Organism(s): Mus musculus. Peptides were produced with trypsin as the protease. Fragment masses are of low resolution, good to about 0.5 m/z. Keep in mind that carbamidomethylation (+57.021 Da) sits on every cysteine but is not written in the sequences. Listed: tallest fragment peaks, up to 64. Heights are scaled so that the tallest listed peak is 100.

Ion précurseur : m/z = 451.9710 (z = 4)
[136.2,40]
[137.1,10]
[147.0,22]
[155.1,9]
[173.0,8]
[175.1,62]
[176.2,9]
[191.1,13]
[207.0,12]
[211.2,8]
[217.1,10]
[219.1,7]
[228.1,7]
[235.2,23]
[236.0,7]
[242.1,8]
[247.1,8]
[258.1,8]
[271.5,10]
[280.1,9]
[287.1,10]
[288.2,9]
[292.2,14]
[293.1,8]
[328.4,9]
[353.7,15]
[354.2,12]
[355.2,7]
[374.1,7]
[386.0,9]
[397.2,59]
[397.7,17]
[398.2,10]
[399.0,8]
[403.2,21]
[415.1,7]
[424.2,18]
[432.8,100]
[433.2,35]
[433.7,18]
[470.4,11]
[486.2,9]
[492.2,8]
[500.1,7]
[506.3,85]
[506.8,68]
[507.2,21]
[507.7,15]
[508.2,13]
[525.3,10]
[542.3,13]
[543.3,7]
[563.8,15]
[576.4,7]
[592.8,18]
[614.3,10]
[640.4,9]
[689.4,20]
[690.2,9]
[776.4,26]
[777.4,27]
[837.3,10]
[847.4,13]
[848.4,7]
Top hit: YKTDNGDFASFRVER
P(correct): 0.99
Mods: none; Bonds covered: 7 of 14; Source protein: Histidine-rich glycoprotein (Hrg, Q9ESB3); Location: 163-177; Neutral mass: 1803.855 Da
What each peak is:
* 175.1 = y1
* 403.2 = y3
* 432.8 = y7²⁺
* 506.3 = y8²⁺
* 563.8 = y9²⁺
* 592.8 = y10²⁺
* 292.2 = b2
* 397.7 = b7²⁺
* 287.1 = y2-NH3
* 689.4 = y5-NH3
* 776.4 = y6-NH3 or b7-H2O
* 136.2 = imm(Y)
* 690.2 = y5-NH3 isotope